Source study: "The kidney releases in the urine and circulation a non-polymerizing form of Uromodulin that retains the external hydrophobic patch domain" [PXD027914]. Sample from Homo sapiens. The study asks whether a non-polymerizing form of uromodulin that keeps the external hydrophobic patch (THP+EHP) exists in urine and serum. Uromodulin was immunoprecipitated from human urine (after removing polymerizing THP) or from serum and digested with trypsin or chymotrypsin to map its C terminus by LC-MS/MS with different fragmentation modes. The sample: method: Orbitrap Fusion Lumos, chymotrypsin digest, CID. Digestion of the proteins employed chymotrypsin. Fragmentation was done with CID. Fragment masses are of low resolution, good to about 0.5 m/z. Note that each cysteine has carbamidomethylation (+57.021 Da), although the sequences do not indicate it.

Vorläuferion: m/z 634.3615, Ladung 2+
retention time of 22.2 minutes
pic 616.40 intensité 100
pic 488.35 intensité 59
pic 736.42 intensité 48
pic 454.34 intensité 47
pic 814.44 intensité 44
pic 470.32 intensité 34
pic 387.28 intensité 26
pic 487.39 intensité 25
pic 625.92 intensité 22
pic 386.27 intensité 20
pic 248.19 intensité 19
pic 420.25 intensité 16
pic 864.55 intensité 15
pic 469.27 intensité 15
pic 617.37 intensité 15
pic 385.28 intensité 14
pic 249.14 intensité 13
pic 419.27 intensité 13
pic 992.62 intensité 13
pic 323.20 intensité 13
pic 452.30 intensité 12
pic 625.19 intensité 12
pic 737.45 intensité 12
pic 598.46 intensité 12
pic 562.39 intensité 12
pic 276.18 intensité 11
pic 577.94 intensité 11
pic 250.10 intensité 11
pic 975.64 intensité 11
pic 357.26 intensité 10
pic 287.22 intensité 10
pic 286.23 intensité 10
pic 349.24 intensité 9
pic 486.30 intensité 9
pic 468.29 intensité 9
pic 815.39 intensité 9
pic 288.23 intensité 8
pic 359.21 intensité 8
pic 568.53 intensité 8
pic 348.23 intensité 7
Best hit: FQQKPGQPPKL, 0.99
Molecular formula: C59H94N16O15
Theoretical neutral mass: 1266.7085 Da
Mass error: -0.0 ppm
Precursor neutral mass: 1266.708 Da
Residues the ladder does not order: F1-Q2, P5-Q7, P9-L11
Peak identities:
357.26 → y3
454.34 → y4
736.42 → y7
864.55 → y8
992.62 → y9
276.18 → b2
814.44 → b7
386.27 → b3-H2O
387.28 → b3-NH3
248.19 → a2
737.45 → y7 iso1
815.39 → b7 iso1